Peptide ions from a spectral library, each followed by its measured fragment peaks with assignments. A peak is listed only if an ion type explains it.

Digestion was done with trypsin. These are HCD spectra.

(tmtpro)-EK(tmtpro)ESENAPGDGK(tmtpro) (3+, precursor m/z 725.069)
305.215 16 cleaved tag
389.225 19 y5 2+
434.257 16 b1
451.319 10 y1
498.305 9 b3 2+
508.342 61 y2
541.822 5 b4 2+
606.342 18 b5 2+
623.369 11 y3
663.364 64 b6 2+
680.390 25 y4
698.882 37 b7 2+
719.396 7 precursor-NH3 3+
777.443 100 y5
833.433 10 b10 2+
848.480 14 y6
962.523 7 y7
1178.600 5 y9
1325.719 14 b6
1368.762 5 a7
1396.756 9 b7
Certainty: near certain